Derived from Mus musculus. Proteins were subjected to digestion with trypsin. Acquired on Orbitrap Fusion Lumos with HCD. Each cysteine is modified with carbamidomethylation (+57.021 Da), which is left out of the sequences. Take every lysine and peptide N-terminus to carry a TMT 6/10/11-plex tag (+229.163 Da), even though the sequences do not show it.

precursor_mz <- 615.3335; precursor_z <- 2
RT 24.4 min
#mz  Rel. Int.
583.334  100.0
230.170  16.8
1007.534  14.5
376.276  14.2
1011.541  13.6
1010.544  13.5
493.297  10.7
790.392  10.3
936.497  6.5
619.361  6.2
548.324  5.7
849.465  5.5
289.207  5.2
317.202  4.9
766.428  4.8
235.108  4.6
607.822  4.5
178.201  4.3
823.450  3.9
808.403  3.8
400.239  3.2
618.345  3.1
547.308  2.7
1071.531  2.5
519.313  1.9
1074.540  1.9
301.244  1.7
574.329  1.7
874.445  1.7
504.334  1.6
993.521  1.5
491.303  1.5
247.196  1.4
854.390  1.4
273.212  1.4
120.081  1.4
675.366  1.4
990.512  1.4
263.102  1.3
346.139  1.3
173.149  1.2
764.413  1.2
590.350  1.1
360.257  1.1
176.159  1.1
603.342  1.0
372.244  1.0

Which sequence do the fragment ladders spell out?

Precursor m/z 615.3335, charge 2+, neutral mass 1228.652 Da.

y ladder as read from the C-terminus, with water plus a proton (19.018) as the base:
y1 376.276: +357.258 = K(+229.16)
y2 491.303: +115.027 = D
y3 548.324: +57.021 = G
y4 619.361: +71.037 = A
y5 766.428: +147.067 = F
Final y -> MH+: 463.23 = a gap that fits M(+15.99) + S, after taking off the terminal +229.16 (order open)

The b series is read from the N-terminus and starts from a proton (1.007):
b1 317.202: +316.195 = S with the terminal +229.16
b(n) 854.390: +537.188 = a gap (residues unknown)
From the end of the b ladder to the whole peptide (MH+, less water): 357.26 = K(+229.16)

b 317.202 plus y 766.428 differs from the neutral mass plus two protons by 147.04 = M(+15.99)

The peptide assignment is SM(+15.99)FAGDK, for which the calculated mass is 1228.653 Da.

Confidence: high
Peak assignments: 120.081 = imm F | 230.170 = intact tag | 289.207 = a1 | 317.202 = b1 | 376.276 = y1 | 400.239 = b2-CH4SO | 491.303 = y2 | 547.308 = b3-CH4SO | 548.324 = y3 | 583.334 = precursor-CH4SO++ | 618.345 = b4-CH4SO | 619.361 = y4 | 675.366 = b5-CH4SO | 766.428 = y5 | 790.392 = b6-CH4SO | 849.465 = y6-CH4SO | 854.390 = b6